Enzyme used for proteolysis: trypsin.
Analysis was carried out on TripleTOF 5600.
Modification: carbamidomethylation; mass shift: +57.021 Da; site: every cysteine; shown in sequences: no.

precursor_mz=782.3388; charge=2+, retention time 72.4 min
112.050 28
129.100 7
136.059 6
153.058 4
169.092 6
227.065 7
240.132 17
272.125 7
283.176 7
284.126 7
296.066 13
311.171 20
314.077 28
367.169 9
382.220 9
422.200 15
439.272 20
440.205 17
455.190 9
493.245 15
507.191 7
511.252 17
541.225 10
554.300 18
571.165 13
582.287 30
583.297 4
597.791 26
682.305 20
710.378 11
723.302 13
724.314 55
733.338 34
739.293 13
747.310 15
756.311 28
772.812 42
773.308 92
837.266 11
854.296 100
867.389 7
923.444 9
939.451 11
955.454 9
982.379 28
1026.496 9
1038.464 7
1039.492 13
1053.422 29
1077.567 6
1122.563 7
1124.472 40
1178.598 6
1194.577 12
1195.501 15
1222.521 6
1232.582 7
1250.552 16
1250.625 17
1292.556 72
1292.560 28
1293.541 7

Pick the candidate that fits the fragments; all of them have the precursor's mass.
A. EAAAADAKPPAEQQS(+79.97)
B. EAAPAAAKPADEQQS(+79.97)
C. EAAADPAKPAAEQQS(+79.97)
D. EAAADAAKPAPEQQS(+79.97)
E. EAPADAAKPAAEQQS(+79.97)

B, peptide EAAPAAAKPADEQQS(+79.97). Matched b and y ions per candidate: 7 for A, 15 for B, 7 for C, 7 for D and 6 for E.

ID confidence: high
Ions assigned: b3+ (272.125); internal PAD (284.126); y2-H2O+ (296.066); internal AAPA (311.171); y2+ (314.077); b5-H2O+ (422.200); b6-H2O+ (493.245); b6+ (511.252); internal PADEQ (541.225); y4+ (571.165); b7+ (582.287); y12-H3PO4++ (597.791); y13++ (682.305); b8+ (710.378); prec-H3PO4++ (733.338); y7-H3PO4+ (756.311); y7-NH3+ (837.266); y7+ (854.296); y9-H3PO4+ (955.454); y8+ (982.379); y10-H3PO4+ (1026.496); y9+ (1053.422); b12+ (1122.563); y10+ (1124.472); y12-H3PO4+ (1194.577); y11+ (1195.501); b13-H2O+ (1232.582); b13+ (1250.625); y12+ (1292.556)